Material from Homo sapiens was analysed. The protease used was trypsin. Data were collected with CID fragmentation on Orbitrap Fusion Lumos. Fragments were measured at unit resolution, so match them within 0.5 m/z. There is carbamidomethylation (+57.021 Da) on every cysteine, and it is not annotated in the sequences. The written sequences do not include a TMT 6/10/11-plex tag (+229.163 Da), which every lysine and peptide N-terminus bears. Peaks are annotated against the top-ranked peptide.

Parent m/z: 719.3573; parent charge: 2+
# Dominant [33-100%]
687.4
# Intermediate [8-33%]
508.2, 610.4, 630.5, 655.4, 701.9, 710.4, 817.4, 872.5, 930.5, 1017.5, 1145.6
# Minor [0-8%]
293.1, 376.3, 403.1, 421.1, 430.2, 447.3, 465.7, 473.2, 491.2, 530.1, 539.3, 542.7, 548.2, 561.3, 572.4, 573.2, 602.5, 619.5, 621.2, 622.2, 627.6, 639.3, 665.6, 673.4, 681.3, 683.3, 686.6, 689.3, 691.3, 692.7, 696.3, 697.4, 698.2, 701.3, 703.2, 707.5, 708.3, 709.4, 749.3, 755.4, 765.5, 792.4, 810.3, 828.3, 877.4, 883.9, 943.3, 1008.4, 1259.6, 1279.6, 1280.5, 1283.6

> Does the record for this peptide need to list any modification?
No modifications to list.

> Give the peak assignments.
mz,ion
293.1,y2
421.1,y3
508.2,y4
621.2,y5
749.3,y6
877.4,y7
1008.4,y8
430.2,b2
561.3,b3
689.3,b4
817.4,b5
930.5,b6
1017.5,b7
1145.6,b8
1259.6,b9
403.1,y3-18
491.2,y4-17
710.4,prec-18^2
622.2,y5 isotope

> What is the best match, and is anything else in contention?
TVMQQLSQNC - near certain

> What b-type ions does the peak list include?
b2, b3, b4, b5, b6, b7, b8 and b9.

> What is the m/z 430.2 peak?
m/z 430.2 = b2; the first 2 residues (TV), charge 1+.

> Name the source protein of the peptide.
Replication factor C subunit 4 (RFC4, P35249), residues 354 to 363.